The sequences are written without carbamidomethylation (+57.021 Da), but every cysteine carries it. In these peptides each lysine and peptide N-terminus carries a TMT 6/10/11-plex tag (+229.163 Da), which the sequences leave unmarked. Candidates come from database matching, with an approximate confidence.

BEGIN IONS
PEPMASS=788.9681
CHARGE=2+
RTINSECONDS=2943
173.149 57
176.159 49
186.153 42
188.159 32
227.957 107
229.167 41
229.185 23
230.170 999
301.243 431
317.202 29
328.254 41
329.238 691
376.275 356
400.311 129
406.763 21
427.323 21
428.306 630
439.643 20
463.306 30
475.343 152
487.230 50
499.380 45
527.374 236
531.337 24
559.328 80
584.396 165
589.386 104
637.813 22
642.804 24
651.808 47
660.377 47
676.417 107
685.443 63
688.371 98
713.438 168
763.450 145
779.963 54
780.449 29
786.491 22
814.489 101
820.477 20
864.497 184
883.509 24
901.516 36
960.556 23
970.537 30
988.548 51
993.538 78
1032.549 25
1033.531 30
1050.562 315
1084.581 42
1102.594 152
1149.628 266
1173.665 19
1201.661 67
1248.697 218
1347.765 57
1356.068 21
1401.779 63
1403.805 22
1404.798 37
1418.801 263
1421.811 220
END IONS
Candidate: VVVGETSSNVK
Confidence: 99%
PTMs: only the fixed ones | Cleavages seen: 10 of 10 | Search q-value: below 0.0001 | Observed mass: 1575.922 Da | Residues the ladder does not order: none
Fragment assignments:
- y1, 376.275
- y2, 475.343
- y3, 589.386
- y4, 676.417
- y5, 763.450
- y6, 864.497
- y7, 993.538
- y8, 1050.562
- y9, 1149.628
- y10, 1248.697
- b1, 329.238
- b2, 428.306
- b3, 527.374
- b4, 584.396
- b5, 713.438
- b6, 814.489
- b7, 901.516
- b8, 988.548
- b9, 1102.594
- b10, 1201.661
- y8-H2O, 1032.549
- y8-NH3, 1033.531
- b7-H2O, 883.509
- b8-H2O, 970.537
- b9-H2O, 1084.581
- a1, 301.243
- a2, 400.311
- a3, 499.380
- a5, 685.443
- a6, 786.491
- a8, 960.556
- a10, 1173.665
- prec-H2O(2+), 779.963
- prec-NH3(2+), 780.449
- whole tag, 230.170

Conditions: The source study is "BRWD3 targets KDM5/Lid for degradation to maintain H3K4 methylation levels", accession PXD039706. Origin (species): Drosophila melanogaster. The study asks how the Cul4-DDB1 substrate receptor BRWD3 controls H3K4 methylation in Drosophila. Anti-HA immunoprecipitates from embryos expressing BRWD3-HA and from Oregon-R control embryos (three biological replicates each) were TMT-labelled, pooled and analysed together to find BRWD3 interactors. Digestion of the proteins employed trypsin. Instrument: Orbitrap Fusion, HCD.